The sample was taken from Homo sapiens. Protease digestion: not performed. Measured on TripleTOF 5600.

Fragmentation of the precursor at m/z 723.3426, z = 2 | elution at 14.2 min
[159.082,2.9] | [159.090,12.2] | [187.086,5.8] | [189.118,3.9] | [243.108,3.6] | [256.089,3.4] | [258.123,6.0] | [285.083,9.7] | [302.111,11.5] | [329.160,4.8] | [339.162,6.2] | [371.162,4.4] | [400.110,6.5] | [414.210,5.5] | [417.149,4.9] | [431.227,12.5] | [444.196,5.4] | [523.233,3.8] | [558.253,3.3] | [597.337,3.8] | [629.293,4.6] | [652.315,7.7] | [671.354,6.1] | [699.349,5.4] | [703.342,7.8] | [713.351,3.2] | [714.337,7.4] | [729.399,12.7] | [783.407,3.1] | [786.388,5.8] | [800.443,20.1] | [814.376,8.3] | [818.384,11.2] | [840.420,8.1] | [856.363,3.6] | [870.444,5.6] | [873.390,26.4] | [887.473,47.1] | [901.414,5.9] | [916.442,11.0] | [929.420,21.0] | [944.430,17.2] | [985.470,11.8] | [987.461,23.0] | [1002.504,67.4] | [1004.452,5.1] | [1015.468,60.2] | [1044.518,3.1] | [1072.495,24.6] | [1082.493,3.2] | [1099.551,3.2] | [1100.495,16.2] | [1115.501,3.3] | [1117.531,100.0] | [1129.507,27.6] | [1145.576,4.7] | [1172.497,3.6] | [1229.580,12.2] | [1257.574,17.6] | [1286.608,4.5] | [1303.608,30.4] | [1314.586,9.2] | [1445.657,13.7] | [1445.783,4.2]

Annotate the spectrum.
431.227  y5
729.399  y8
800.443  y9
887.473  y10
1002.504  y11
1117.531  y12
1303.608  y13
652.315  y13 2+
329.160  b3
444.196  b4
873.390  b8
944.430  b9
1015.468  b10
1072.495  b11
1129.507  b12
1257.574  b13
629.293  b13 2+
1314.586  b14
783.407  y9-NH3
870.444  y10-NH3
985.470  y11-NH3
1100.495  y12-NH3
856.363  b8-NH3
1229.580  a13
714.337  prec-H2O 2+
159.090  imm. W

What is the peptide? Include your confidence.
AAWDDSARAAGGQGL
Reliability: firm

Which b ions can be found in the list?
b3, b4, b8, b9, b10, b11, b12, b13 and b14.

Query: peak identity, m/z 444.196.
m/z 444.196 is due to b4, that is, the first 4 residues (AAWD), charge 1+.

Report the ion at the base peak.
At m/z 1117.531 the ion is y12, which denotes the last 12 residues (DDSARAAGGQGL), charge 1+.

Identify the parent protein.
Protein tyrosine phosphatase receptor type C-associated protein (PTPRCAP, Q14761), residues 187 to 201.